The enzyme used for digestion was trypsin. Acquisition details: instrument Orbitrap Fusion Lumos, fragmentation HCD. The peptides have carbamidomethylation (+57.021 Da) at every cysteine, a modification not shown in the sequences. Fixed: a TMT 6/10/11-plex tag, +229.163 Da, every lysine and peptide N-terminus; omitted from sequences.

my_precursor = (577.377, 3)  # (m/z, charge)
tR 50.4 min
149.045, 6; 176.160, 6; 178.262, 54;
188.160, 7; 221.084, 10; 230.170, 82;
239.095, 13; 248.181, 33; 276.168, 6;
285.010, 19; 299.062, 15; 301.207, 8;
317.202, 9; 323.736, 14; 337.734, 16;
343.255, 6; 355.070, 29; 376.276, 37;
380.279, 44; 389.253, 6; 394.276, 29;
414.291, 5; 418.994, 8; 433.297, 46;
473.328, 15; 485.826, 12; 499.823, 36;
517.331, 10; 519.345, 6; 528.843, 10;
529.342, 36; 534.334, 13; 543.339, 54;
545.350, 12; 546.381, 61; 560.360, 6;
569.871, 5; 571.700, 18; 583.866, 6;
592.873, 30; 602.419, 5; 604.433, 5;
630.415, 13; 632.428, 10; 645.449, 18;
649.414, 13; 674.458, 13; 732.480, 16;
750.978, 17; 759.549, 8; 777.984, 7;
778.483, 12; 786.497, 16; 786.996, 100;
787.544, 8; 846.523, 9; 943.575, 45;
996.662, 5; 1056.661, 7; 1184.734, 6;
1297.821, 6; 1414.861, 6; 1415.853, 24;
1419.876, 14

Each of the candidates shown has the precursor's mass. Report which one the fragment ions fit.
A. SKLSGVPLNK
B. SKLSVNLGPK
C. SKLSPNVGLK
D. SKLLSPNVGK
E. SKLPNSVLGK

E
Series b and y, matched ions: 9 for A, 10 for B, 14 for C, 12 for D and 19 for E.

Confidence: very strong
Fragment ions: {"cleaved tag": 230.17, "b1": 317.20, "b2++": 337.73, "y1": 376.28, "b3++": 394.28, "y2": 433.30, "b5++": 499.82, "b6-H2O++": 534.33, "b6++": 543.34, "y3": 546.38, "p-NH3+++": 571.70, "b7-H2O++": 583.87, "b7++": 592.87, "y4": 645.45, "b8++": 649.41, "b2": 674.46, "y5": 732.48, "a3": 759.55, "b3": 787.54, "y6": 846.52, "y7": 943.58, "y8": 1056.66, "b7": 1184.73, "b8": 1297.82}